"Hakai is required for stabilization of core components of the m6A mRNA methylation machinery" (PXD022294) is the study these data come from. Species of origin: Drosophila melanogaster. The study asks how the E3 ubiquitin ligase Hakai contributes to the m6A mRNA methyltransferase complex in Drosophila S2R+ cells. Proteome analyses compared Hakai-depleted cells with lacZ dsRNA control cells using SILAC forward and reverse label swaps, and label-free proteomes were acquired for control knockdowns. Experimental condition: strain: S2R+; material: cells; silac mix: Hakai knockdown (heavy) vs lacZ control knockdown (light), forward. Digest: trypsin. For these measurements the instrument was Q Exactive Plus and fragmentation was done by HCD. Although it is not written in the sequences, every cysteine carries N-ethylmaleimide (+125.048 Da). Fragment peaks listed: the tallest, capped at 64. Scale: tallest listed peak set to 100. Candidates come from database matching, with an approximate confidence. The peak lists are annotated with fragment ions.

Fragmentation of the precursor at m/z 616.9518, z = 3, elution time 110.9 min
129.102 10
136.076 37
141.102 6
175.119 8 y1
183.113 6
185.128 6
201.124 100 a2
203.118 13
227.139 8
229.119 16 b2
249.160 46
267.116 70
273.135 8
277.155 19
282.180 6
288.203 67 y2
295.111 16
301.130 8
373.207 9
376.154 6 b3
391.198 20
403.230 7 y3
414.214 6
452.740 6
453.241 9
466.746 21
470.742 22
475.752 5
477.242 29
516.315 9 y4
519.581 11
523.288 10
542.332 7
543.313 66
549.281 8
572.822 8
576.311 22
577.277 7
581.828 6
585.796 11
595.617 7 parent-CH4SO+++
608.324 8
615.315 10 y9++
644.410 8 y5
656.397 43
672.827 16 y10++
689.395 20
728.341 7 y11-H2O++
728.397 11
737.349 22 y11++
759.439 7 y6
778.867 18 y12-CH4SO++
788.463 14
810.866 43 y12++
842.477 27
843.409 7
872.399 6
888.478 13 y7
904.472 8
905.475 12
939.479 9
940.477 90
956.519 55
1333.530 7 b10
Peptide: DIM[+15.9949]EDCIEDKLDLR
P(correct): 99%
PTMs: oxidation on M3
Matched intensity: 30%
Bond coverage: 11 of 13
Protein: Protein ROP (Rop, Q07327)
Organism: Drosophila melanogaster
Precursor neutral mass: 1847.834 Da